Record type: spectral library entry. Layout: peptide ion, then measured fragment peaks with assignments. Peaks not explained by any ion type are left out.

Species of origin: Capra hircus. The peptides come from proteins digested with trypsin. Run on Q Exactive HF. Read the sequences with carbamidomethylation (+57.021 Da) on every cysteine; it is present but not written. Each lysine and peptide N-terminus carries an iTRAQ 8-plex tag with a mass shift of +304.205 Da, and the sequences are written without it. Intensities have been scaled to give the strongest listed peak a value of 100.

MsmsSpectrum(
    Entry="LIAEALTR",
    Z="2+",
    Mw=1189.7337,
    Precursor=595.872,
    data=[(102.055,13,"imm. E"),(112.087,16,"imm. R-NH3"),(158.093,22,"y1-NH3"),(175.119,93,"y1"),(259.141,43,"y2-NH3"),(272.125,33,"internal-AEA"),(276.166,10,"y2"),(314.172,14,"internal-IAE"),(372.224,16,"y3-NH3"),(385.209,17,"internal-IAEA"),(389.251,6,"y3"),(390.299,14,"a1"),(418.293,100,"b1"),(443.263,10,"y4-NH3"),(460.288,68,"y4"),(503.383,8,"a2"),(531.380,34,"b2"),(571.325,7,"y5-H2O"),(589.332,15,"y5"),(602.419,24,"b3"),(642.363,7,"y6-H2O"),(660.369,76,"y6"),(731.456,37,"b4"),(756.428,5,"y7-NH3"),(773.451,88,"y7"),(802.492,29,"b5")]
)
Assignment confidence: almost certain

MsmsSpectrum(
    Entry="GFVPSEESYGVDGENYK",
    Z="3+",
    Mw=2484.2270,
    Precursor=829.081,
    data=[(102.055,12,"imm. E"),(129.103,10,"internal-GV-CO"),(136.076,66,"imm. Y"),(157.097,7,"internal-GV"),(159.077,1,"internal-GE-CO"),(167.082,5,"internal-PS-H2O"),(185.092,5,"internal-PS"),(187.071,2,"internal-GE"),(187.107,2,"internal-VD-CO"),(199.072,3,"internal-SE-H2O"),(215.100,1,"internal-VD"),(217.083,3,"internal-SE"),(221.093,3,"internal-YG"),(223.109,9,"internal-SY-CO"),(244.093,2,"internal-EN"),(251.103,4,"internal-SY"),(284.087,2,"internal-DGE-H2O"),(296.125,9,"internal-PSE-H2O"),(301.114,3,"internal-GEN"),(302.099,3,"internal-DGE"),(305.210,7,"tag ion"),(308.125,4,"internal-SYG"),(314.136,7,"internal-PSE"),(328.114,3,"internal-SEE-H2O"),(346.125,3,"internal-SEE"),(362.230,16,"b1"),(435.186,1,"internal-YGVD"),(443.177,10,"internal-PSEE"),(451.315,25,"y1"),(481.303,22,"a2"),(509.299,63,"b2"),(530.209,4,"internal-PSEES"),(580.373,19,"a3"),(608.367,100,"b3"),(614.381,12,"y2"),(711.392,3,"y3-NH3"),(728.422,10,"y3"),(774.437,4,"b5-H2O"),(792.452,4,"b5"),(857.472,2,"y4"),(897.464,3,"y5-NH3"),(914.482,11,"y5"),(921.494,9,"b6"),(1012.489,3,"y6-NH3"),(1022.539,2,"a7"),(1029.508,9,"y6"),(1050.543,8,"b7"),(1119.562,14,"b8-H2O"),(1128.585,2,"y7"),(1137.562,8,"b8"),(1185.600,3,"y8"),(1357.656,4,"b10")]
)
Assignment confidence: almost certain

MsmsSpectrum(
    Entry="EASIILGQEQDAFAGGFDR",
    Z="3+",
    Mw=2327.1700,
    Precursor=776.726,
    data=[(101.071,18,"imm. Q"),(129.064,12,"internal-AG"),(175.119,59,"y1"),(186.087,16,"internal-GQ"),(434.252,38,"b1"),(505.287,19,"b2"),(551.259,25,"y5"),(574.315,27,"b3-H2O"),(592.325,83,"b3"),(622.295,41,"y6"),(687.392,51,"b4-H2O"),(705.406,100,"b4"),(769.365,30,"y7"),(818.491,64,"b5"),(840.401,37,"y8"),(955.422,28,"y9")]
)
Assignment confidence: almost certain